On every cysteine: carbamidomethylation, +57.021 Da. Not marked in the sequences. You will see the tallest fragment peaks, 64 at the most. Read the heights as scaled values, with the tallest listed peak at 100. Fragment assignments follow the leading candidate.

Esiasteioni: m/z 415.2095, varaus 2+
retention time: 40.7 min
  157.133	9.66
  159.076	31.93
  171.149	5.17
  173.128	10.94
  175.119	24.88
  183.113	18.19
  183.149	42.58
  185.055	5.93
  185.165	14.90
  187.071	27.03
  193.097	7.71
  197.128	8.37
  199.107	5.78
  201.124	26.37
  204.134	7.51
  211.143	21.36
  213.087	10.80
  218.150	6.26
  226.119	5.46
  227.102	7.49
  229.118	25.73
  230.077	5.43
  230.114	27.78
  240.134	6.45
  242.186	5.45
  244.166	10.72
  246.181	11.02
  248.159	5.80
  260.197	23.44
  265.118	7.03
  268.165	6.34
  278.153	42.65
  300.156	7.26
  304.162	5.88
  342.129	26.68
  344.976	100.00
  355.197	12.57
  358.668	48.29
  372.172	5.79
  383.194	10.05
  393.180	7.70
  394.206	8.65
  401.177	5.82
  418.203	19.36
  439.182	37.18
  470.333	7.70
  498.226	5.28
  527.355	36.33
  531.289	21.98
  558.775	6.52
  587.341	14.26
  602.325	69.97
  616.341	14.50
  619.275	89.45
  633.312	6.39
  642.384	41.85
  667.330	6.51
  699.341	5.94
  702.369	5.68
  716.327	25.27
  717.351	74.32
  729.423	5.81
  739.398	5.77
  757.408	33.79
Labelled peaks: {"y(2)": 278.153, "y(3)": 393.180, "y(5)": 619.275, "y(6)": 716.327, "y(6)++": 358.668, "b(2)": 211.143, "a(2)": 183.149, "PED internal": 342.129, "PPED internal": 439.182}
ID: LPPEDMK 85%; other 15%
Modified residues: none
Molecular formula: C36H60N8O12S
Explained intensity: 27%
Bond coverage: 4 of 6
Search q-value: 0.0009
From protein: Ferredoxin oxidoreductase alpha subunit (forA2, O67229)
Species: Aquifex aeolicus
Cleavage: one end was not made by the enzyme
Order not fixed by the main ion series: P3-E4, M6-K7

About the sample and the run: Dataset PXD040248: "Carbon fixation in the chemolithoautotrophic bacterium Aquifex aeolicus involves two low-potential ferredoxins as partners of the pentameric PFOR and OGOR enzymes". The sample was sourced from Aquifex aeolicus. Sample conditions: strain: VF5; material: cells; medium: SME mineral medium with thiosulfate under H2/CO2; time: late exponential phase; extract: total protein extract (5% SDS), S-Trap digestion. Digestion protease: trypsin. Fragmentation was carried out by HCD, with Q Exactive as the instrument.